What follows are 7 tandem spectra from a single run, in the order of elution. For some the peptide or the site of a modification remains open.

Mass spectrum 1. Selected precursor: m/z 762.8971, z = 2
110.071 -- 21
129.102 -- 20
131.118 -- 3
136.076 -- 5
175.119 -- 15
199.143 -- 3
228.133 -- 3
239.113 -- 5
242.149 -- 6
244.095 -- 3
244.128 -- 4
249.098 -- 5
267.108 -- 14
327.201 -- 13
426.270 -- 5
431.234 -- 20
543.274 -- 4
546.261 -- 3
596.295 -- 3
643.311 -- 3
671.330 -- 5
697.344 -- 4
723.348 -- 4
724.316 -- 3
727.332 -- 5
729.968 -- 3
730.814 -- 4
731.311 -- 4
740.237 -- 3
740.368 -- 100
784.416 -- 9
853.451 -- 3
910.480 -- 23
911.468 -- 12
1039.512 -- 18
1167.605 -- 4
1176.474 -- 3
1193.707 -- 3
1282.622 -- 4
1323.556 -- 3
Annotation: none made
Candidate: not identified

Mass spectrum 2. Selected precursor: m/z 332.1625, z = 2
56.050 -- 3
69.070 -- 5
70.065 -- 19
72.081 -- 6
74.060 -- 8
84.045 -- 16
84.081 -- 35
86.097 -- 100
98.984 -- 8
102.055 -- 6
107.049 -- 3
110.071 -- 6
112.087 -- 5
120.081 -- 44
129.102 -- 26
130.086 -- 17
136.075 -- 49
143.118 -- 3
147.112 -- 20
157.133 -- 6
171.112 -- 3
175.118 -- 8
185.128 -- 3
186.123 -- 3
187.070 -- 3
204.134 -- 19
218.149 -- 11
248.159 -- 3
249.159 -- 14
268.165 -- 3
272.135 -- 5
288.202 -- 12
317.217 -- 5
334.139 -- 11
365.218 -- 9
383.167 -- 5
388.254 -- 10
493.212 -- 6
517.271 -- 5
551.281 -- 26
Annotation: none made
Candidate: unidentified

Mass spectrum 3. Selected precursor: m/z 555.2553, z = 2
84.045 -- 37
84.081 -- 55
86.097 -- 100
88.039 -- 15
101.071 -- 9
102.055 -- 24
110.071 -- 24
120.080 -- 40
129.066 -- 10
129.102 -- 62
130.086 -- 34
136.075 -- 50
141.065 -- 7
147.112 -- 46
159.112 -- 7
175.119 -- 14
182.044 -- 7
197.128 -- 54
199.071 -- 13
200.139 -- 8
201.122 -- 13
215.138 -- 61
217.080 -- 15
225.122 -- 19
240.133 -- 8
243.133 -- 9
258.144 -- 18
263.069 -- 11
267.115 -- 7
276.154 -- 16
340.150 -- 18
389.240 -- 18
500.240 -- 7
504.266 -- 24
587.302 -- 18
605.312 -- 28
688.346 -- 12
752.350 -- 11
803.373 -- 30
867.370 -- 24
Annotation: 84.05 (imm. E-H2O), 84.08 (imm. K-NH3), 86.10 (imm. L/I), 88.04 (imm. D), 102.06 (a1), 129.10 (y1-H2O), 130.09 (y1-NH3), 147.11 (y1), 199.07 (TD-H2O internal), 215.14 (a2), 217.08 (TD internal), 225.12 (b2-H2O), 243.13 (b2), 258.14 (y2-H2O), 263.07 (DM[Oxidation] internal), 276.15 (y2), 340.15 (b3-H2O), 389.24 (y3), 504.27 (y4), 587.30 (y5-H2O), 605.31 (y5), 688.35 (y6-CH4SO), 752.35 (y6), 803.37 (y7-CH4SO), 867.37 (y7)
Candidate: ELDM[Oxidation]TDLEK, almost certain
Chemical formula: C45H76N10O20S
Mass error: +0.2 ppm
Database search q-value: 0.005

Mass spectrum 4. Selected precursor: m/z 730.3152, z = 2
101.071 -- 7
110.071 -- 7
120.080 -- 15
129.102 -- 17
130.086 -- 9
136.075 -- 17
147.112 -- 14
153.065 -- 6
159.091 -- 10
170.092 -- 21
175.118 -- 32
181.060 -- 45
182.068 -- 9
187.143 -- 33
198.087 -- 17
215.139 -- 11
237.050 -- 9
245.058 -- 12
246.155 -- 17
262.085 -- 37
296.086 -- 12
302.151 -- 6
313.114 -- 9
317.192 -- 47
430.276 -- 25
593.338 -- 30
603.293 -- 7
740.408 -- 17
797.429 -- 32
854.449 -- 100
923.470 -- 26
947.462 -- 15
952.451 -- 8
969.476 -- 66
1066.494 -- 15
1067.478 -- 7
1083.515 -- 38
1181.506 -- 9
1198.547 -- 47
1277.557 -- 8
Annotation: 120.08 (imm. F), 129.10 (y1-H2O), 130.09 (y1-NH3), 136.08 (imm. Y), 147.11 (y1), 262.09 (b2), 1066.49 (y9-NH3), 1083.52 (y9), 1198.55 (y10)
Candidate: TC[Carbamidomethyl]DYVGNVPFC[Carbamidomethyl]K, about even

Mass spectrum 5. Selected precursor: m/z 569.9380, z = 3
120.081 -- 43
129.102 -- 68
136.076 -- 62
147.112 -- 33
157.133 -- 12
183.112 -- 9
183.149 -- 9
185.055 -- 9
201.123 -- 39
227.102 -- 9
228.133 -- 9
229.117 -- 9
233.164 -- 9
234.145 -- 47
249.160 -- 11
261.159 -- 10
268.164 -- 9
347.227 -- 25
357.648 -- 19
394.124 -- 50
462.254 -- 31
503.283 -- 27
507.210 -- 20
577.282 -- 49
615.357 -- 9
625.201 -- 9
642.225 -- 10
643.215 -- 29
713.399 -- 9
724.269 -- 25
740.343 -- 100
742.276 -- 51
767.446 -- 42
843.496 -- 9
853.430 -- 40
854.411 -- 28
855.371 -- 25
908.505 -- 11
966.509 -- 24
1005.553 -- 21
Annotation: none made
Candidate: none found

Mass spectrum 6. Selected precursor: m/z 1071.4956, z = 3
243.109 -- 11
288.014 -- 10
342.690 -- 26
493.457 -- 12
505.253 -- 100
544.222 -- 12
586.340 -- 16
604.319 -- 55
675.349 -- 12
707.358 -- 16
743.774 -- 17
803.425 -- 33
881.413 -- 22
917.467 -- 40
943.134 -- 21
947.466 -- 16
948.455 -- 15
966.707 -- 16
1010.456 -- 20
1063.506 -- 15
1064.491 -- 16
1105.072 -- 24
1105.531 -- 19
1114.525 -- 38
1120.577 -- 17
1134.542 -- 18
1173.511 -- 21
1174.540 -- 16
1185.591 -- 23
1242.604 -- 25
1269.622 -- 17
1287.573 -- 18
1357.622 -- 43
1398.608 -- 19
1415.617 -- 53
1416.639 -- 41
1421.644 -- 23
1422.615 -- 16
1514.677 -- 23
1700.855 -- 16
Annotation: none made
Candidate: not identified

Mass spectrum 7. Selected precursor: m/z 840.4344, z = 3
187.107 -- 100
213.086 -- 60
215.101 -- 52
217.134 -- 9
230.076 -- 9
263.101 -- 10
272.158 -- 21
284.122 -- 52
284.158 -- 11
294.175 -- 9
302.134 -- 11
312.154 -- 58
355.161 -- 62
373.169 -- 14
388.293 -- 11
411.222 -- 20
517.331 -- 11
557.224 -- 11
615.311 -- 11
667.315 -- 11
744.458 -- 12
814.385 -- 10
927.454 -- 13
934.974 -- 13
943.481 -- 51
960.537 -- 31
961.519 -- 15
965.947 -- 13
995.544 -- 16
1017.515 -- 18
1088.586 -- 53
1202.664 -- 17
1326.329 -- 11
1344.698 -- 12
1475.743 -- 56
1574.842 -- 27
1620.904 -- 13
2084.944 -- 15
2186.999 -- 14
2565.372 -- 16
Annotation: none made
Candidate: not identified
A peptide near this m/z would explain some peaks: DVSALFPDVVNC[Carbamidomethyl]IQTDNLELKK (3+), giving 215.10 (b2), 302.13 (b3), 373.17 (b4), 388.29 (y3), 517.33 (y4), 744.46 (y6), 960.54 (y8), 1475.74 (y12)

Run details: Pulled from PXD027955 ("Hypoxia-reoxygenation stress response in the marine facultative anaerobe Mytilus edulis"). The sample under study is from Mytilus edulis. Conditions of this sample: material: digestive gland mitochondria; extract: phosphoprotein enrichment; treatment: normoxic control. Digestion protease: trypsin. Acquisition instrument: Q Exactive.